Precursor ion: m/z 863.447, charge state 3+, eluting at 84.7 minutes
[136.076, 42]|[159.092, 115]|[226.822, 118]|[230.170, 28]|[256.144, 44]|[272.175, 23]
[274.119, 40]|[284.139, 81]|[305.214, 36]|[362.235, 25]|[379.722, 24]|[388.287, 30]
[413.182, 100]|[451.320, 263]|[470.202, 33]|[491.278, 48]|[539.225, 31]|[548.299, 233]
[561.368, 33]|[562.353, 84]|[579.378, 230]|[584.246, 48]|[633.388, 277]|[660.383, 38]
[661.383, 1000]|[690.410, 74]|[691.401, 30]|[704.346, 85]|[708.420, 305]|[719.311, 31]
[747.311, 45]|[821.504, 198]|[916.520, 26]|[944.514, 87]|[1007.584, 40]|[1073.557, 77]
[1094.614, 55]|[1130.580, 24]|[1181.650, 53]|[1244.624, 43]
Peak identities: 136.076 is imm(Y); 159.092 is imm(W); 256.144 is int. PW-CO; 274.119 is int. SW; 284.139 is int. PW; 305.214 is tag ion; 362.235 is b1; 413.182 is int. PWE; 451.320 is y1; 470.202 is int. PWEG; 491.278 is b2; 548.299 is b3; 561.368 is y2-H2O; 562.353 is y2-NH3; 579.378 is y2; 584.246 is int. PWEGN; 633.388 is a4; 661.383 is b4; 690.410 is y3-H2O; 708.420 is y3; 747.311 is int. PWEGNY; 821.504 is y4; 916.520 is a6; 944.514 is b6; 1007.584 is y5; 1073.557 is b7; 1094.614 is y6; 1130.580 is b8; 1181.650 is y7; 1244.624 is b9
Hits:
  (tmtpro)-GEGIPWEGNYSSWLEQK(tmtpro): 99%
Molecular formula: C106[13C]14H176N24[15N]4O35
Monoisotopic mass: 2587.3204 Da
Intensity explained: 90%
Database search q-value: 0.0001
Residues the ladder does not order: P5-W6

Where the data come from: Proteins were cut into peptides with trypsin. Instrument = Orbitrap Fusion Lumos.